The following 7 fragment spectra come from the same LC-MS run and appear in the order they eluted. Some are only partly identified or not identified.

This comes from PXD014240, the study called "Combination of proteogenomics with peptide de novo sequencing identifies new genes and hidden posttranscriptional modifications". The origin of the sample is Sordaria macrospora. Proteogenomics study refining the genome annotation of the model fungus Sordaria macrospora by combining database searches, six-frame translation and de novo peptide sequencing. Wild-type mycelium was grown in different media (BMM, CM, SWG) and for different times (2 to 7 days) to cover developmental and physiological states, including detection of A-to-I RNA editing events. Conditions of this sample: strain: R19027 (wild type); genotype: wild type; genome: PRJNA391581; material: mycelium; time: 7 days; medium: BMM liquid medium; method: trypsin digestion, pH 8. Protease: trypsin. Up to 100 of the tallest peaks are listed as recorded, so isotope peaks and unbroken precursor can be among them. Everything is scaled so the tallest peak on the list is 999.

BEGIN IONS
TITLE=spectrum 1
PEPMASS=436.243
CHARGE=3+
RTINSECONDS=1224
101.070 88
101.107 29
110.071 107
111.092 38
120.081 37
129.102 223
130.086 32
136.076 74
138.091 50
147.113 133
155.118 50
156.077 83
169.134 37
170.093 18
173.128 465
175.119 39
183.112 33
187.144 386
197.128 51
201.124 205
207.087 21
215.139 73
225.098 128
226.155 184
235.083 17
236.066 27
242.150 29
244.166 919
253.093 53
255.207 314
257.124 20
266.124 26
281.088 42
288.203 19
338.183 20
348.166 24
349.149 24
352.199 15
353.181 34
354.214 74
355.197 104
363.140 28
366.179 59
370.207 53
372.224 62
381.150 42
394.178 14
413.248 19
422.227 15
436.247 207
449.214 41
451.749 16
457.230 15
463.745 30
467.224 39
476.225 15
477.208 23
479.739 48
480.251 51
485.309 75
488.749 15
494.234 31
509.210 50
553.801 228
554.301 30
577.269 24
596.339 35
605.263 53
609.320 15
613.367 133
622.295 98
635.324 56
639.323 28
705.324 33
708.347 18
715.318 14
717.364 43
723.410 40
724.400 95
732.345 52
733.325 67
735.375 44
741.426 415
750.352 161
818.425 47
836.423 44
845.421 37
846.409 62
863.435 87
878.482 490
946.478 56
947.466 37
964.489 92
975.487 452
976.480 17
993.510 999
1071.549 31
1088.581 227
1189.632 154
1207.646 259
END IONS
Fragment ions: y1 +K (147.113) | y2 +P (244.166) | y3 +Q (372.224) | y4 +L (485.309) | y5 +Q (613.367) | y6 +Q (741.426) | y7 +H (878.482) | y8 +N[Deamidated] (993.510) | y9²⁺ +L (553.801) | y10 +T (1207.646) | b2 +VT (201.124) | y1-H2O (129.102) | y1-NH3 (130.086) | y2-H2O (226.155) | y3-H2O (354.214) | y3-NH3 (355.197) | y5-NH3 (596.339) | y6-NH3 (724.400) | y8-NH3²⁺ (488.749) | y10-H2O (1189.632) | b2-H2O (183.112) | a2 (173.128) | int(TL-CO) (187.144) | int(TL-H2O) (197.128) | int(TL) (215.139) | int(N[Deamidated]H-CO) (225.098) | int(QL) (242.150) | int(N[Deamidated]H) (253.093) | int(QQ) (257.124) | int(HQ) (266.124) | int(LN[Deamidated]H) (366.179) | int(QQL) (370.207) | int(N[Deamidated]HQ) (381.150) | int(TLN[Deamidated]H) (467.224) | int(LN[Deamidated]HQ) (494.234) | int(N[Deamidated]HQQ) (509.210) | imm Q (101.070) | imm K (101.107) | imm H (110.071) | y9²⁺ M+1 (554.301)
Matches:
* VTLN[Deamidated]HQQLQPK [0.98]

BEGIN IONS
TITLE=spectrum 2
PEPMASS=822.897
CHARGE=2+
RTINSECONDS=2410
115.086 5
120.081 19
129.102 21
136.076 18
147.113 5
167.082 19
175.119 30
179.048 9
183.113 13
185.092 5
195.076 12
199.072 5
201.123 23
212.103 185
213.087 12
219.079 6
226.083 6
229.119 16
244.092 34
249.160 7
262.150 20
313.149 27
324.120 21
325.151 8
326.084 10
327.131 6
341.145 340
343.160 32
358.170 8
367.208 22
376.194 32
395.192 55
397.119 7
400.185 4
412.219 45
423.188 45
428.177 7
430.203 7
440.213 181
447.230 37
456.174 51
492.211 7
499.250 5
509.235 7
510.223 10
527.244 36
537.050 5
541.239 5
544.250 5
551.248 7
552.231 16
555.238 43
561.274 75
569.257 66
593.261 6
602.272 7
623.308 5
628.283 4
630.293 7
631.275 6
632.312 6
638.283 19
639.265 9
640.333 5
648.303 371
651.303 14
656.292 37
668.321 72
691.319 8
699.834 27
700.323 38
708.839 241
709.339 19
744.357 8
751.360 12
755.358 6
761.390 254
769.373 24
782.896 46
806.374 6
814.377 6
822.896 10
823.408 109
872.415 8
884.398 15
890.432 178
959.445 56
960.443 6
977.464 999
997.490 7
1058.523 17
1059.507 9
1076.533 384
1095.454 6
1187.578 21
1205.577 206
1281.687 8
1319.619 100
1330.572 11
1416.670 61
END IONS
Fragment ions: y1 +R (175.119) | y2 +S (262.150) | y3 +N (376.194) | y4 +A (447.230) | y5 +N (561.274) | y6 +S (648.303) | y7 +I (761.390) | y8 +E (890.432) | y9 +S (977.464) | y10 +V (1076.533) | y11 +E (1205.577) | y12 +N (1319.619) | y13 +P (1416.670) | y13²⁺ (708.839) | b2 +LD (229.119) | b4 +PN (440.213) | b5 +E (569.257) | b6 +V (668.321) | b7 +S (755.358) | b8 +E (884.398) | b9 +I (997.490) | y4-NH3 (430.203) | y5-NH3 (544.250) | y6-H2O (630.293) | y6-NH3 (631.275) | y7-NH3 (744.357) | y8-H2O (872.415) | y9-H2O (959.445) | y10-H2O (1058.523) | y10-NH3 (1059.507) | y13-H2O²⁺ (699.834) | y13-NH3²⁺ (700.323) | b4-NH3 (423.188) | b5-H2O (551.248) | b5-NH3 (552.231) | b6-NH3 (651.303) | a2 (201.123) | a4 (412.219) | a6 (640.333) | parent-NH3²⁺ (814.377) | parent²⁺ (822.896) | int(DP-CO) (185.092) | int(PN) (212.103) | int(DP) (213.087) | int(NE-H2O) (226.083) | int(NE) (244.092) | int(NEV-H2O) (325.151) | int(DPN) (327.131) | int(PNE) (341.145) | int(NEV) (343.160) | int(DPNE) (456.174) | int(PNEVS) (527.244) | int(PNEVSE) (656.292) | y13²⁺ M+1 (709.339) | y9-H2O M+1 (960.443)
Matches:
* LDPNEVSEISNANSR [0.99]

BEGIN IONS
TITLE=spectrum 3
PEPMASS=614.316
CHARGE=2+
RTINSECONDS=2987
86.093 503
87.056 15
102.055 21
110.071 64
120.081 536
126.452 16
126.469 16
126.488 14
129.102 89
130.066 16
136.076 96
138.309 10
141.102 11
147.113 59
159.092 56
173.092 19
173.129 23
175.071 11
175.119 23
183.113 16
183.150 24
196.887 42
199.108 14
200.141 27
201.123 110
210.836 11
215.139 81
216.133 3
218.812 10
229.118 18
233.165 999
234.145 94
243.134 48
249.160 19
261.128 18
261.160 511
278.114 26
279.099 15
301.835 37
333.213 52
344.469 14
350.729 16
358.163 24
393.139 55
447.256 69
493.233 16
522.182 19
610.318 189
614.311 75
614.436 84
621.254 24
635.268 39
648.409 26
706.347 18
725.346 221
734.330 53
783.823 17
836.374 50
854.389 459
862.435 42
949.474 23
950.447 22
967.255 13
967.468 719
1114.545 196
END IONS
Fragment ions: y1 +K (147.113) | y2 +S (234.145) | y3 +V (333.213) | y4 +N (447.256) | y5 +Y (610.318) | y6 +D (725.346) | y7 +E (854.389) | y8 +L (967.468) | y9 +F (1114.545) | b2 +IF (261.160) | y1-H2O (129.102) | y2-H2O (216.133) | y7-H2O (836.374) | y8-NH3 (950.447) | a2 (233.165) | int(LE-CO) (215.139) | int(LE) (243.134) | int(YN) (278.114) | int(DY) (279.099) | int(LED) (358.163) | int(DYN) (393.139) | int(EDYN) (522.182) | imm N (87.056) | imm E (102.055) | imm F (120.081) | imm Y (136.076)
Matches:
* IFLEDYNVSK [0.99]

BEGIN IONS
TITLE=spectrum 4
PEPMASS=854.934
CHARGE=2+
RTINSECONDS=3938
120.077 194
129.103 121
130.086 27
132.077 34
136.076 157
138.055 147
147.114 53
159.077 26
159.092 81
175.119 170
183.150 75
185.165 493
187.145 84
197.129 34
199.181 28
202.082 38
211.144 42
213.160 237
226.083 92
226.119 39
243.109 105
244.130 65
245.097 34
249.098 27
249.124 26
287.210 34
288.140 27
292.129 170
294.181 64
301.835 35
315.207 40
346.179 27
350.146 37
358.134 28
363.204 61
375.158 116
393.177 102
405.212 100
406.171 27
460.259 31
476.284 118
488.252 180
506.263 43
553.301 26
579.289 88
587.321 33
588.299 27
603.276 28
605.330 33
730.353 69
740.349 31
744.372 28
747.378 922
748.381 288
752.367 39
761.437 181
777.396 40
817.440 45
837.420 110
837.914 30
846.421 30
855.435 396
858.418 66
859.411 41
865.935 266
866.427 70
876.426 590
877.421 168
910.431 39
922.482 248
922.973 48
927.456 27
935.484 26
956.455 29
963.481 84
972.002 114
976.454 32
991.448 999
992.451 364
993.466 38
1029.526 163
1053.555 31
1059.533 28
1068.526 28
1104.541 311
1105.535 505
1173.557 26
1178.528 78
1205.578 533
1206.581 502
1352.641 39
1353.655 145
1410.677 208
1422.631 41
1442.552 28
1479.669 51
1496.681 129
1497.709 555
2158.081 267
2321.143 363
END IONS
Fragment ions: y1 +R (175.119) | y5 (579.289) | y7 +PA (747.378) | y8 +E (876.426) | y9 +D (991.448) | y10 +I (1104.541) | y11 +T (1205.578) | y12 +F (1352.641) | b2 +LV (213.160) | b6 (605.330) | b10 (1059.533) | y7-NH3 (730.353) | y8-H2O (858.418) | y14-NH3 (1479.669) | b6-H2O (587.321) | a2 (185.165) | parent-NH3²⁺ (846.421) | int(PAG) (226.119) | int(VSG) (244.130) | int(FT) (249.124) | int(SGF) (292.129) | int(SGFT) (393.177) | y7 M+1 (748.381) | y9 M+1 (992.451) | y11 M+1 (1206.581)
Matches:
* LVSGFTIDEPAGFAER [0.99]

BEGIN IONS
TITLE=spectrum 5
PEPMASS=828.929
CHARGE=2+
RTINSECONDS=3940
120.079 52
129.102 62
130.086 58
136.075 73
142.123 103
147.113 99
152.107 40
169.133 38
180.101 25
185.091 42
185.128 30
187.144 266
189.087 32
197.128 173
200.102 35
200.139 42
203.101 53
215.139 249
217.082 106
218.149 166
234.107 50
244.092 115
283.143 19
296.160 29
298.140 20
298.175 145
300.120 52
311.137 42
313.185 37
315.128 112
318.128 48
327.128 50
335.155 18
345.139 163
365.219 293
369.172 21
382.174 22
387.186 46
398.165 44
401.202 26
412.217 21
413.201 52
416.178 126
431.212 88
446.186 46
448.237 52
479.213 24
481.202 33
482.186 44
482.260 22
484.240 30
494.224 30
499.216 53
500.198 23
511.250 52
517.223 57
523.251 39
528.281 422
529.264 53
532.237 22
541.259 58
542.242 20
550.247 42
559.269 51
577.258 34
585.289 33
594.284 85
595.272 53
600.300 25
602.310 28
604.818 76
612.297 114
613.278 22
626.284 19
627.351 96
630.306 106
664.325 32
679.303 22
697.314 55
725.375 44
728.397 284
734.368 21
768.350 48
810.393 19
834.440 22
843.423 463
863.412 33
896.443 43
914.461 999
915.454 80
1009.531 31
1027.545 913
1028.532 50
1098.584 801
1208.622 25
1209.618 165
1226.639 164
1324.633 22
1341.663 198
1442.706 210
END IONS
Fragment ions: y1 +K (147.113) | y2 +A (218.149) | y3 +F (365.219) | y4 +Y (528.281) | y5 +V (627.351) | y6 +T (728.397) | y7 +D (843.423) | y8 +A (914.461) | y9 +L (1027.545) | y10 +A (1098.584) | y11 +Q (1226.639) | y12 +D (1341.663) | y13 +T (1442.706) | b2 +LT (215.139) | b4 +TD (431.212) | b5 +Q (559.269) | b6 +A (630.306) | y1-H2O (129.102) | y1-NH3 (130.086) | y2-H2O (200.139) | y4-NH3 (511.250) | y8-H2O (896.443) | y9-H2O (1009.531) | y11-H2O (1208.622) | y11-NH3 (1209.618) | y11-H2O²⁺ (604.818) | y12-NH3 (1324.633) | b2-H2O (197.128) | b3-H2O (298.175) | b4-H2O (413.201) | b5-H2O (541.259) | b5-NH3 (542.242) | b6-H2O (612.297) | b6-NH3 (613.278) | b7-H2O (725.375) | a2 (187.144) | a6 (602.310) | int(TT-H2O) (185.091) | int(AL) (185.128) | int(TD-CO) (189.087) | int(QA) (200.102) | int(TT) (203.101) | int(TD) (217.082) | int(DQ) (244.092) | int(YF-CO) (283.143) | int(TTD-H2O) (300.120) | int(YF) (311.137) | int(QAL) (313.185) | int(DQA) (315.128) | int(TTD) (318.128) | int(TDQ-H2O) (327.128) | int(TDQ) (345.139) | int(YFA) (382.174) | int(ADTV) (387.186) | int(LADT) (401.202) | int(TDQA) (416.178) | int(TTDQ) (446.186) | int(DTVY) (479.213) | imm F (120.079) | imm Y (136.075)
Matches:
* LTTDQALADTVYFAK [0.99]

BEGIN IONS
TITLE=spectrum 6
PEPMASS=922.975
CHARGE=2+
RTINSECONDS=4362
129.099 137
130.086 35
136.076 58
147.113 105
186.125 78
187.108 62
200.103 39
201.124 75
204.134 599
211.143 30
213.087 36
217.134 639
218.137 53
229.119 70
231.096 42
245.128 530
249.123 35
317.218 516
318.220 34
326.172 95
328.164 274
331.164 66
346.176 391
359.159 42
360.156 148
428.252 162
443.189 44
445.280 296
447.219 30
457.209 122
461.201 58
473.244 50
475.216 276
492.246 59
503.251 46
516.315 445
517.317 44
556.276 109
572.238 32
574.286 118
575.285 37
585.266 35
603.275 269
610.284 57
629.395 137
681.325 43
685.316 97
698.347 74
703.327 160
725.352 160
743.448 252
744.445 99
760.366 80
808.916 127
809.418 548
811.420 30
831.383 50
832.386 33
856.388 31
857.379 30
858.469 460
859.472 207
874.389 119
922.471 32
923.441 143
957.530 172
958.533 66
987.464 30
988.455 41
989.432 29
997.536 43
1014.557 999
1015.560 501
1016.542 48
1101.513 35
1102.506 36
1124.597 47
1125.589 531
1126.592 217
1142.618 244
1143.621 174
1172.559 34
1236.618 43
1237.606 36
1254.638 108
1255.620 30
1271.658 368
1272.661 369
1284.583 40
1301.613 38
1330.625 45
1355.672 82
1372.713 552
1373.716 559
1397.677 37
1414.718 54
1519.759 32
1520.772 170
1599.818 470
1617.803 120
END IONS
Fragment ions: y1 +K (147.113) | y2 +G (204.134) | y3 +L (317.218) | y4 +Q (445.280) | y5 +A (516.315) | y6 +L (629.395) | y7 +N (743.448) | y8 +N[Deamidated] (858.469) | y9 +V (957.530) | y10 +G (1014.557) | y11 +Q (1142.618) | y12 +E (1271.658) | y13 +T (1372.713) | y14 +F (1519.759) | y15²⁺ +P (808.916) | b2 +LD (229.119) | b3 +P (326.172) | b4 +F (473.244) | b5 +T (574.286) | b6 +E (703.327) | b7 +Q (831.383) | b9 +GV (987.464) | b10 +N[Deamidated] (1102.506) | y1-NH3 (130.086) | y2-H2O (186.125) | y2-NH3 (187.108) | y4-NH3 (428.252) | y10-NH3 (997.536) | y11-NH3 (1125.589) | y12-NH3 (1254.638) | y13-NH3 (1355.672) | y15-NH3 (1599.818) | b5-H2O (556.276) | b6-H2O (685.316) | a2 (201.124) | int(AQ) (200.103) | int(DP) (213.087) | int(PF-CO) (217.134) | int(TE) (231.096) | int(PF) (245.128) | int(FT) (249.123) | int(PFT-H2O) (328.164) | int(PFT) (346.176) | int(TEQ) (359.159) | int(DPF) (360.156) | int(DPFT) (461.201) | int(PFTE) (475.216) | int(PFTEQ) (603.275) | int(PF-CO) M+1 (218.137) | y3 M+1 (318.220) | y5 M+1 (517.317) | b5 M+1 (575.285) | y7 M+1 (744.445) | b7 M+1 (832.386) | y8 M+1 (859.472) | y9 M+1 (958.533) | y10 M+1 (1015.560) | y11-NH3 M+1 (1126.592) | y11 M+1 (1143.621) | y12 M+1 (1272.661) | y13 M+1 (1373.716)
Matches:
* LDPFTEQGVN[Deamidated]NLAQLGK [0.98]

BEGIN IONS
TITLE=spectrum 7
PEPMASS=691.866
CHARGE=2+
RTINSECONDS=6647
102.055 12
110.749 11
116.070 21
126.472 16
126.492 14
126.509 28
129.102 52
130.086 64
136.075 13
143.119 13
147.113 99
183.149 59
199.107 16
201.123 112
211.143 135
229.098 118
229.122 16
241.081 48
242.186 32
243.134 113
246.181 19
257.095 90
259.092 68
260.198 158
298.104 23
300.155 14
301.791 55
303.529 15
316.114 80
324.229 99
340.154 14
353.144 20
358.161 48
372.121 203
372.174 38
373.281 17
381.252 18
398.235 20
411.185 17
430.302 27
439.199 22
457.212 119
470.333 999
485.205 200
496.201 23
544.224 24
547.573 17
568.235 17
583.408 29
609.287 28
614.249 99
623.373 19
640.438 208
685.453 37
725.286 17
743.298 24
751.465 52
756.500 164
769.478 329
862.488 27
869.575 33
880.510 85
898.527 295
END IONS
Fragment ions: y1 +K (147.113) | y2 +L (260.198) | y3 +L (373.281) | y4 +P (470.333) | y5 +I (583.408) | y6 +G (640.438) | y7 +E (769.478) | y8 +E (898.527) | b2 +C[Pyro-carbamidomethyl]I (257.095) | b3 +D (372.121) | b4 +L (485.205) | b5 +E (614.249) | b6 +E (743.298) | y1-H2O (129.102) | y1-NH3 (130.086) | y2-H2O (242.186) | y7-H2O (751.465) | y8-H2O (880.510) | b6-H2O (725.286) | a2 (229.098) | a4 (457.212) | int(IP-CO) (183.149) | int(IP) (211.143) | int(EE-H2O) (241.081) | int(LE) (243.134) | int(EE) (259.092) | int(EEG-H2O) (298.104) | int(EGI) (300.155) | int(EEG) (316.114) | int(IPL) (324.229) | int(DLE) (358.161) | int(LEE) (372.174) | int(GIPL) (381.252) | imm E (102.055)
Matches:
* C[Pyro-carbamidomethyl]IDLEEGIPLLK [0.75]